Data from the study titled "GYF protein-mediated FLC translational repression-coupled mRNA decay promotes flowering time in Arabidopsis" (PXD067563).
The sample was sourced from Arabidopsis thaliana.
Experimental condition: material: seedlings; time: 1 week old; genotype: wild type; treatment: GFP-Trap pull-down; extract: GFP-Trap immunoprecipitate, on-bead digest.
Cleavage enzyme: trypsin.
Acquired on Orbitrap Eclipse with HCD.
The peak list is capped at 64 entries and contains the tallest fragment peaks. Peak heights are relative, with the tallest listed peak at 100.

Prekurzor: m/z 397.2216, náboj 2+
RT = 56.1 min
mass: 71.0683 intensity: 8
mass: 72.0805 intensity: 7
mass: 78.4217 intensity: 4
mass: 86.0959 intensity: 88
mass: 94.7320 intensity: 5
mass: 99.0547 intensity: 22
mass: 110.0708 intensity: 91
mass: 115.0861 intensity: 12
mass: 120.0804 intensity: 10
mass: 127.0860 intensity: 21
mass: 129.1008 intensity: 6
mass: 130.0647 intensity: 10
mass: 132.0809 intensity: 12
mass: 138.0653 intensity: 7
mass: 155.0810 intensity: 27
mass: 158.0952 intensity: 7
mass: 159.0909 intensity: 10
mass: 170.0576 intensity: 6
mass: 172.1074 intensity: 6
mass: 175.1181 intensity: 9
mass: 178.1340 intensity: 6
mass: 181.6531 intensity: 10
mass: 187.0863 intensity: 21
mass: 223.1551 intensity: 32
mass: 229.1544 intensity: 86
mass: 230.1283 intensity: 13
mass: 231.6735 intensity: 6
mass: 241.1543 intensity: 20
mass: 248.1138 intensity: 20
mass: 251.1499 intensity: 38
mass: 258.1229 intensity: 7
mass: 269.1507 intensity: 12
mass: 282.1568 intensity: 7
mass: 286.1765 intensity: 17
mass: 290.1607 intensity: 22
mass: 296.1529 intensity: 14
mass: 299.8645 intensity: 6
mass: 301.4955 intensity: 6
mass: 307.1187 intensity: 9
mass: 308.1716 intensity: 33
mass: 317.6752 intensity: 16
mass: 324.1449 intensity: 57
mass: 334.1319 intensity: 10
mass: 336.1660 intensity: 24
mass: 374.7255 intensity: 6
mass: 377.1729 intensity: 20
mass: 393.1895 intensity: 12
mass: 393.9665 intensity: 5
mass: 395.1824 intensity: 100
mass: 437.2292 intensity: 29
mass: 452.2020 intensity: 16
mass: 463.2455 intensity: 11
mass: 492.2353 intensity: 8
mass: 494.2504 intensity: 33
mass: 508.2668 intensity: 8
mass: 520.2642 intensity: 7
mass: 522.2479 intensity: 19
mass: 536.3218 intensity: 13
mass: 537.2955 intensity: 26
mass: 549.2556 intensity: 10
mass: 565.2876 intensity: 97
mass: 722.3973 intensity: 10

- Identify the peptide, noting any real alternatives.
  AWHIGPL (confidence 90%)

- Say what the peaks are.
  - imm. L/I, 86.10
- imm. H, 110.07
- internal-GP-CO, 127.09
- internal-GP, 155.08
- imm. W, 159.09
- internal-HI-CO, 223.16
- y2, 229.15
- a2, 230.13
- internal-HI, 251.15
- b2, 258.12
- y3, 286.18
- internal-WH-CO, 296.15
- internal-HIG, 308.17
- internal-WH, 324.14
- b3-H2O, 377.17
- b3, 395.18
- internal-WHI, 437.23
- internal-WHIG, 494.25
- b4, 508.27
- y5, 536.32
- a5, 537.30
- b5, 565.29
- y6, 722.40

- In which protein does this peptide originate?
  UDP-glycosyltransferase 73B1 (UGT73B1, Q8VZE9), residues 248 to 254 (not unique: other genes encoding it, 17).

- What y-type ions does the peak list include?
  y2, y3, y5 and y6.